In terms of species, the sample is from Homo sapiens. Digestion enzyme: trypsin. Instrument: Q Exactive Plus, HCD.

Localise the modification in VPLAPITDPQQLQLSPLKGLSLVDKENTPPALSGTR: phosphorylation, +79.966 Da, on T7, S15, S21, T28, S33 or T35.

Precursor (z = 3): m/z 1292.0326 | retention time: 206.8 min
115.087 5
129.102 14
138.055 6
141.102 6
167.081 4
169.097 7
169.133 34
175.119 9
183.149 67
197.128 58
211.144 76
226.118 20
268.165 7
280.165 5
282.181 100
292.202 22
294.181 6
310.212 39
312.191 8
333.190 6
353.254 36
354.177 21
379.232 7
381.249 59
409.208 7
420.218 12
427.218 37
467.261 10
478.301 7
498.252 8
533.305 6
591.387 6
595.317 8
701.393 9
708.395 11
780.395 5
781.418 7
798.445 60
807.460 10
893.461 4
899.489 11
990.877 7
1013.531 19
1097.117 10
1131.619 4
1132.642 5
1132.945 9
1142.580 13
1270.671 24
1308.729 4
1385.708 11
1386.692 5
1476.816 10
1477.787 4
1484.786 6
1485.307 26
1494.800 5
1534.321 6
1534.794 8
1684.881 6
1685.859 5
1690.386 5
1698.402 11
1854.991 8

Localization to S15 is in line with y21^2 at 1097.117, y16 at 1684.881 and y18 at 1854.991; localization to S21 is not. It is S15, and not T7, that fits b8 at 807.460 and y28^2 at 1534.321. Placement on S15 fits y10 at 1013.531, y11 at 1142.580 and y12 at 1270.671; placement on T28 does not. With the modification at S15, the peptide reads VPLAPITDPQQLQLS(ph)PLKGLSLVDKENTPPALSGTR.

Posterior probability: 99%
Ions assigned:
175.119	y1 +R
333.190	y3 +GT
420.218	y4 +S
533.305	y5 +L
701.393	y7 +PA
798.445	y8 +P
899.489	y9 +T
1013.531	y10 +N
1142.580	y11 +E
1270.671	y12 +K
1385.708	y13 +D
1484.786	y14 +V
1684.881	y16 +SL
1854.991	y18 +GL
1097.117	y21^2 +PLK
1534.321	y28^2
197.128	b2 +VP
310.212	b3 +L
381.249	b4 +A
478.301	b5 +P
591.387	b6 +I
807.460	b8 +TD
781.418	y8-NH3
1131.619	y22-H3PO4^2
1308.729	y25-H3PO4^2
1485.307	y28-H3PO4^2
1690.386	y31-NH3^2
292.202	b3-H2O
169.133	a2
353.254	a4
141.102	internal AP-CO
169.097	internal AP
183.149	internal PL-CO
211.144	internal PL
226.118	internal PQ
282.181	internal PLA
294.181	internal PIT-H2O
312.191	internal PIT
354.177	internal PQQ
379.232	internal PLAP
427.218	internal PITD
467.261	internal PQQL
595.317	internal PQQLQ